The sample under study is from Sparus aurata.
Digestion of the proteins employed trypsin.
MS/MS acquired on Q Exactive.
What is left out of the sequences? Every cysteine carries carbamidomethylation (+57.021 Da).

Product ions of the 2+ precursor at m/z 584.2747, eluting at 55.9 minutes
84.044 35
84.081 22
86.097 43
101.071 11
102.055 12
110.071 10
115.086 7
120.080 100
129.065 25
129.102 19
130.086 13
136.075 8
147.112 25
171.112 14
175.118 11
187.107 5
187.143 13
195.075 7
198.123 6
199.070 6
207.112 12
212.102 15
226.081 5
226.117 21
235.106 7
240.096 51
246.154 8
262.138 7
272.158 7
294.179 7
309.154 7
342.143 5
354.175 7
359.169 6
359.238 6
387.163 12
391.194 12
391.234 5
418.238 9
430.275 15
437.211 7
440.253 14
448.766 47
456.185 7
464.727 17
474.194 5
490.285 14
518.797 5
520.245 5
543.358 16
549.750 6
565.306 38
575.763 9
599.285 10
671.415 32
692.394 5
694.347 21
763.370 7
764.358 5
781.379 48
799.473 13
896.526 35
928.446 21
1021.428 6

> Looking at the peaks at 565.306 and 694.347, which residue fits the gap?
The distance between the peaks is 129.041, which fits the residue mass of glutamate (E), 129.043.

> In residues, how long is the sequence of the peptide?
9 residues long.

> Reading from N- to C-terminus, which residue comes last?
K (lysine).

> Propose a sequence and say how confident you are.
[Gln->pyro-Glu]-QQFSEFRDK
ID confidence: 0.99
Runners-up: none in contention

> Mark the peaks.
120.080 imm F, 240.096 b2, 781.379 y6, 565.306 y4, 84.044 a1, 147.112 y1, 84.081 imm K-NH3, 694.347 y5, 928.446 y7, 129.102 y1-H2O, 464.727 y7++, 212.102 a2, 130.086 y1-NH3, 387.163 b3, 102.055 imm E, 391.194 y6++, 207.112 int(FS-CO), 101.071 imm Q, 418.238 y3, 575.763 precursor-NH3++, 763.370 y6-H2O, 456.185 b4-H2O, 235.106 int(FS), 262.138 y2, 1021.428 b8, 359.169 a3, 764.358 y6-NH3, 520.245 y8-NH3++, 474.194 b4

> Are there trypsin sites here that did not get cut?
1, C-terminal to R7.